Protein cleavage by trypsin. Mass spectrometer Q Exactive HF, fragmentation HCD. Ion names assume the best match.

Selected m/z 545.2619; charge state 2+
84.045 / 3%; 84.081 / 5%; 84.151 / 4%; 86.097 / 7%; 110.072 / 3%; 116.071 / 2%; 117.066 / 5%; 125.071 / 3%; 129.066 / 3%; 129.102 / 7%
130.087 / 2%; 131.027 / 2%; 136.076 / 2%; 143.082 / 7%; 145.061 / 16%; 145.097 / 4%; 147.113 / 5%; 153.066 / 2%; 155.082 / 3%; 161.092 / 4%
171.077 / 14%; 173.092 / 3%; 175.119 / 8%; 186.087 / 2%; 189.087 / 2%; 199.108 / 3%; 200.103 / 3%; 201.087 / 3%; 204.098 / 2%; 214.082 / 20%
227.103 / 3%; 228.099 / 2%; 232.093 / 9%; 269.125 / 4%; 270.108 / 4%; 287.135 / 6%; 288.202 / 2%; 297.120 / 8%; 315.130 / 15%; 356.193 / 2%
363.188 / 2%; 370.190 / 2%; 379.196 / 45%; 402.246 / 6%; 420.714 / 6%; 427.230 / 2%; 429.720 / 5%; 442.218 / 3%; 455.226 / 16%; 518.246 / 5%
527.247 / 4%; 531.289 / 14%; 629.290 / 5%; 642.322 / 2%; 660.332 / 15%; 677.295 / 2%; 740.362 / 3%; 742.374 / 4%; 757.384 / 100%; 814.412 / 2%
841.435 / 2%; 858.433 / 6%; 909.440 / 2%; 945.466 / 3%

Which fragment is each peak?
84.045: immonium E-H2O; 86.097: immonium L/I; 117.066: a2; 145.061: b2; 161.092: internal-ST-CO; 171.077: internal-ST-H2O; 175.119: y1; 189.087: internal-ST; 199.108: internal-TP; 204.098: a3; 214.082: b3-H2O; 227.103: internal-PE; 232.093: b3; 288.202: y2; 315.130: b4-H2O; 370.190: y6-H2O++; 379.196: y6++; 402.246: y3; 420.714: y7-H2O++; 429.720: y7++; 531.289: y4; 642.322: y5-H2O; 660.332: y5; 740.362: y6-NH3; 757.384: y6; 858.433: y7; 945.466: y8

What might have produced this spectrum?
SGSTPEENLR
Confidence in the match: secure, 99%

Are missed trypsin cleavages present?
None.

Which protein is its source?
Glutamate--ammonia ligase (glnA, D8DW00), residues 358 to 367.

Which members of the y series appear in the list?
y1, y2, y3, y4, y5, y6, y7 and y8.

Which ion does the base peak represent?
mz=757.384; ion=y6; description=the last 6 residues (PEENLR), charge 1+